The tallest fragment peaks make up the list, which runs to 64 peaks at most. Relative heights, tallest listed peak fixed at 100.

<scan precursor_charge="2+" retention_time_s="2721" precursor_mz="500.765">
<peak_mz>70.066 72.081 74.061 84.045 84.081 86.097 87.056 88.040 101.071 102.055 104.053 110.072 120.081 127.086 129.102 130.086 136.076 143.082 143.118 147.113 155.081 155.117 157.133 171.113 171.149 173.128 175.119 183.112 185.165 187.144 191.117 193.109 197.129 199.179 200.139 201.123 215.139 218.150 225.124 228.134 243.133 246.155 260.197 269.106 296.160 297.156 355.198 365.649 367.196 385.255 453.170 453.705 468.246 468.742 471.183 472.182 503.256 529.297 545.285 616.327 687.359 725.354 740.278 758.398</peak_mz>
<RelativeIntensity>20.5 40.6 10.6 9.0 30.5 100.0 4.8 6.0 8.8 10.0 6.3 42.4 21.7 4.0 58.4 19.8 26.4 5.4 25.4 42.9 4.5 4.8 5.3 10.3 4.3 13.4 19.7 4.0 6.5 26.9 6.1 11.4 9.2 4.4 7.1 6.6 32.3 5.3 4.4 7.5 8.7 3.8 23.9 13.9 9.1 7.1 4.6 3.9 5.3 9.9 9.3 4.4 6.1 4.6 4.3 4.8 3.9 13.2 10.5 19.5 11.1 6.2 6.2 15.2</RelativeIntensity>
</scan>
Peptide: ELAAAC(+57.02)PLR
P(correct): 99%
Also possible: nothing close
Chemical formula: C42H73N13O13S
Bonds covered: 6 of 8
Measured neutral mass: 999.515 Da
Ion assignments: 175.12 (y1), 385.26 (y3), 545.29 (y4), 616.33 (y5), 687.36 (y6), 758.40 (y7), 243.13 (b2), 225.12 (b2-H2O), 296.16 (b3-H2O), 367.20 (b4-H2O), 102.06 (a1), 215.14 (a2), 70.07 (immonium P), 84.05 (immonium E-H2O), 86.10 (immonium L/I)

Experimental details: Protease: trypsin.